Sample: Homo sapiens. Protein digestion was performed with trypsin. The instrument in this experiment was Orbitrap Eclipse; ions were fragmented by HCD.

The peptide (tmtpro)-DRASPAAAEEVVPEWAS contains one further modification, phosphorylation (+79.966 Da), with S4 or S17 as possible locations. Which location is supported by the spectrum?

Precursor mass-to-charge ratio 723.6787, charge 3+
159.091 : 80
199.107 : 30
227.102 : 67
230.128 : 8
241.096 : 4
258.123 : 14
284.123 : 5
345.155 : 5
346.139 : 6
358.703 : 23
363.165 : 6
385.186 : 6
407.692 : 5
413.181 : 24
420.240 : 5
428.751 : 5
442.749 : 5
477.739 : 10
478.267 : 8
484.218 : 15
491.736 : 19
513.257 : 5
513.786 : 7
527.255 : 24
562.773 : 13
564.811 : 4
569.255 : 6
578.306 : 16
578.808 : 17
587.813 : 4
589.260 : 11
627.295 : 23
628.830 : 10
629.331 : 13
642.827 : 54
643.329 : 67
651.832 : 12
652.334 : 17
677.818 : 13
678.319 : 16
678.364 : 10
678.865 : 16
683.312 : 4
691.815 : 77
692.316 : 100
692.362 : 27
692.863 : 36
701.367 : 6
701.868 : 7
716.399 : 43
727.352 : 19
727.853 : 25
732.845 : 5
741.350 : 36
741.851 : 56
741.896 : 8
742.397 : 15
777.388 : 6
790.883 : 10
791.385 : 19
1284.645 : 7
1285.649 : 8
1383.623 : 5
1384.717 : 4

The answer is S4, corresponding to (tmtpro)-DRAS(ph)PAAAEEVVPEWAS. It is S4, and not S17, that fits b7^2+ at 527.255, b10^2+ at 691.815 and b11^2+ at 741.350.

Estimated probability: 0.99
Peak annotations: y3 363.17, y5 589.26, b1 420.24, b4^2+ 407.69, b6^2+ 491.74, b7^2+ 527.26, b8^2+ 562.77, b9^2+ 627.30, b10^2+ 691.82, b11^2+ 741.35, b12^2+ 790.88, y3-H2O 345.16, b4-H3PO4 716.40, b4-H3PO4^2+ 358.70, b6-H3PO4^2+ 442.75, b7-H3PO4^2+ 478.27, b8-H3PO4^2+ 513.79, b9-H3PO4^2+ 578.31, b10-H3PO4 1284.65, b10-H3PO4^2+ 642.83, b11-H3PO4^2+ 692.36, b12-H3PO4^2+ 741.90, int PE-CO 199.11, int PE 227.10, int WA-CO 230.13, int WA 258.12, int PEW 413.18, int PEWA 484.22, int PAAAEE 569.26, W immonium 159.09, b9-H3PO4^2+ isotope 578.81, b10-H3PO4^2+ isotope 643.33, b10^2+ isotope 692.32, b11-H3PO4^2+ isotope 692.86, b11^2+ isotope 741.85, b12-H3PO4^2+ isotope 742.40, b10-H3PO4 isotope 1285.65